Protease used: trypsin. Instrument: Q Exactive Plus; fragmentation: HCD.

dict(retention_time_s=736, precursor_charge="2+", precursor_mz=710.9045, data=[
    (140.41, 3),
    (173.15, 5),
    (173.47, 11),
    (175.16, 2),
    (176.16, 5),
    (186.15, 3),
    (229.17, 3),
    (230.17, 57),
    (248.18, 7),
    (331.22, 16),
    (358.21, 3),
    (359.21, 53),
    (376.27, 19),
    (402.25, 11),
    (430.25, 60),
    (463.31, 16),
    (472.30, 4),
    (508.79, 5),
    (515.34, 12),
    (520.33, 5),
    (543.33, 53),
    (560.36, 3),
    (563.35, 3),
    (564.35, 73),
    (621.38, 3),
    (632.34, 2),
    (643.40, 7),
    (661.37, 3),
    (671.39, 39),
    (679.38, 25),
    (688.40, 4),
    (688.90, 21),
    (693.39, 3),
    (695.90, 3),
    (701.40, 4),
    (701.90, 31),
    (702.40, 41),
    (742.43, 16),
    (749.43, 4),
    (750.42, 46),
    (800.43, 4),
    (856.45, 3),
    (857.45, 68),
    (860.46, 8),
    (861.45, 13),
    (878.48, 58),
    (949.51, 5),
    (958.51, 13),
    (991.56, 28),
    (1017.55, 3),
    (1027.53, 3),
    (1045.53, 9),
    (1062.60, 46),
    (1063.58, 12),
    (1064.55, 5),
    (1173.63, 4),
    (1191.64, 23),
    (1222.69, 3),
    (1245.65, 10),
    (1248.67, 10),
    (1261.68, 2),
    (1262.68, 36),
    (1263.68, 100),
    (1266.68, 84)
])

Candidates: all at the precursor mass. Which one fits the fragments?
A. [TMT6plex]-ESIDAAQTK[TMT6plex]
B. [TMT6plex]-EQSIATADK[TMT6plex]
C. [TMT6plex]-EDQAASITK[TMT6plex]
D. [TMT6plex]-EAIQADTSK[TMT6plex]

Answer: D ([TMT6plex]-EAIQADTSK[TMT6plex]).

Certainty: 0.99
Assignments:
mz,ion
376.27,y1
463.31,y2
564.35,y3
679.38,y4
750.42,y5
878.48,y6
991.56,y7
1062.60,y8
359.21,b1
430.25,b2
543.33,b3
671.39,b4
742.43,b5
857.45,b6
958.51,b7
1045.53,b8
661.37,y4-H2O
860.46,y6-H2O
861.45,y6-NH3
1027.53,b8-H2O
331.22,a1
402.25,a2
515.34,a3
643.40,a4
1017.55,a8
701.90,precursor-H2O 2+
702.40,precursor-NH3 2+
230.17,intact tag